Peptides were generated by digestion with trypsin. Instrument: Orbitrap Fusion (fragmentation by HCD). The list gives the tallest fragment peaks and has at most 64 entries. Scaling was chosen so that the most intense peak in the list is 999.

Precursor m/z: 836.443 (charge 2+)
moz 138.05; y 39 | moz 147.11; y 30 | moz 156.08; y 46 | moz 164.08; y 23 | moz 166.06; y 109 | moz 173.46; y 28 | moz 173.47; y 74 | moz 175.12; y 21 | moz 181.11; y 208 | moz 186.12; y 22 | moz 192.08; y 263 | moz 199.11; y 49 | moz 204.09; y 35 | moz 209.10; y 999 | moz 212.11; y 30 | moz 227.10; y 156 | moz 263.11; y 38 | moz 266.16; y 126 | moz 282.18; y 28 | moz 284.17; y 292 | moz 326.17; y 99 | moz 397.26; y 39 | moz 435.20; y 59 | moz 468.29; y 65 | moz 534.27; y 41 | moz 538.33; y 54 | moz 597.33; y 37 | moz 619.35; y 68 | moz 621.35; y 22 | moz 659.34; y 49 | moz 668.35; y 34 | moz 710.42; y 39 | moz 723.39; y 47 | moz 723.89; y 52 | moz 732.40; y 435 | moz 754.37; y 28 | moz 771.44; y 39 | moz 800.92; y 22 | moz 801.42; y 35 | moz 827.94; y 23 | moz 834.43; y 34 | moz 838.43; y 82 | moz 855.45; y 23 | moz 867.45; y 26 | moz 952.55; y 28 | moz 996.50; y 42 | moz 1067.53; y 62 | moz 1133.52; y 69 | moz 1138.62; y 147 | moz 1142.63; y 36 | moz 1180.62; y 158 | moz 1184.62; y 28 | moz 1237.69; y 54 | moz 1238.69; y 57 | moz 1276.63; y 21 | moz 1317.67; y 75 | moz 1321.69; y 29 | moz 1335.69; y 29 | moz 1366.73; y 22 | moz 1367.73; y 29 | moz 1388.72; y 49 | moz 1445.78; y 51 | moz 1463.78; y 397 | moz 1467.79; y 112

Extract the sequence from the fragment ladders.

Precursor m/z 836.443, charge 2+, neutral mass 1670.871 Da.

y series, C-terminal end first, starting from the mass of water plus a proton (19.018):
y1 147.11: +128.09 = K
y2 284.17: +137.06 = H
y3 397.26: +113.09 = L/I
y4 468.29: +71.03 = A
y5 597.33: +129.04 = E
y6 710.42: +113.09 = L/I
y8 952.55: +242.13 = possibly E + L/I, or K + N
y ion 1138.62: +186.07 = possibly W, or A + D, or E + G
y ion 1237.69: +99.07 = V
y ion 1366.73: +129.04 = E
y ion 1463.78: +97.05 = P
Spacing between the final y ion and MH+: 208.10 = possibly A + H

From the N-terminus, the b series, with one proton (1.007) as its origin:
b2 209.10: +208.09 = possibly A + H
b4 435.20: +226.10 = possibly E + P
b5 534.27: +99.07 = V
b ion 1388.72: +854.45 = an open gap
Mass difference, last b ion to MH+ minus H2O: 265.15 = possibly H + K

The steps fix <208.09>PEV<186.07><242.13>LEALHK, where a mass stands for residues that they leave open. I and L are not distinguished.

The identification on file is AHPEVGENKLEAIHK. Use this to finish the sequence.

Gap 208.09 -> AH (208.096)
Gap 186.07 -> GE (186.064)
Gap 242.13 -> NK (242.138)
Total: 1670.874 Da calculated, 1670.871 Da from the precursor.

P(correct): 0.99
What each peak is: 147.11 -> y1, 181.11 -> a2, 199.11 -> int. PE-CO, 209.10 -> b2, 227.10 -> int. PE, 266.16 -> y2-H2O, 284.17 -> y2, 326.17 -> int. PEV, 397.26 -> y3, 435.20 -> b4, 468.29 -> y4, 534.27 -> b5, 597.33 -> y5, 619.35 -> y11²⁺, 710.42 -> y6, 723.39 -> y13-H2O²⁺, 723.89 -> y13-H2O²⁺+i, 732.40 -> y13²⁺, 800.92 -> y14²⁺, 801.42 -> y14²⁺+i, 827.94 -> precursor-NH3²⁺, 952.55 -> y8, 1138.62 -> y10, 1237.69 -> y11, 1238.69 -> y11+i, 1366.73 -> y12, 1367.73 -> y12+i, 1388.72 -> b13, 1445.78 -> y13-H2O, 1463.78 -> y13